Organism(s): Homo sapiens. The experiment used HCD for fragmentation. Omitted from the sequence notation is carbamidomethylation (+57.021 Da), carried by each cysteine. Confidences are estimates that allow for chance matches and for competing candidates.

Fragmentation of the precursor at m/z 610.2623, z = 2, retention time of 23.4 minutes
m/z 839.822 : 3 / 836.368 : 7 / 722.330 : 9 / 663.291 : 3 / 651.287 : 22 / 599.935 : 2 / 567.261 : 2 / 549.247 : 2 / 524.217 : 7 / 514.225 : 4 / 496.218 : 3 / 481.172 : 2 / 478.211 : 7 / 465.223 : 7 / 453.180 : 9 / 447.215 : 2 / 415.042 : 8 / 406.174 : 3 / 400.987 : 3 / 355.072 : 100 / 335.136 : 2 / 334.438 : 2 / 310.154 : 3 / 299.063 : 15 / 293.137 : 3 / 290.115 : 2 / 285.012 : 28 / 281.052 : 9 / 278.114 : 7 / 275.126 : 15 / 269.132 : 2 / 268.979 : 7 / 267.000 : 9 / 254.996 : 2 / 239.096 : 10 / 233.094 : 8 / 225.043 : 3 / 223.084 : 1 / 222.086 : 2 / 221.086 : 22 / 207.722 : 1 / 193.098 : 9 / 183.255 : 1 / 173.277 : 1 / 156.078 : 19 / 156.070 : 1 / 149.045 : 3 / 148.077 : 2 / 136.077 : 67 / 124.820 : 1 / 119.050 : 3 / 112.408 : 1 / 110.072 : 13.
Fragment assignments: imm(Y) (136.077) | y6 (651.287) | y1 (156.078) | y2-H2O (275.126) | imm(H) (110.072) | a2 (193.098) | y7 (722.330) | y8 (836.368) | y4 (465.223) | b10-NH3++ (524.217) | y2 (293.137) | internal-GYNA (406.174) | internal-ATH (310.154) | b4-NH3 (481.172) | y4-H2O (447.215) | internal-GYN (335.136)
Peptide call: YGYNAGEATHH [0.99]
Formula: C53H70N16O18 | Precursor error: +3.8 ppm | Intensity explained: 39% | Source protein: Spartin (SPART, Q8N0X7) | Protein positions: 579-589 | Species: Homo sapiens | Precursor neutral mass: 1218.510 Da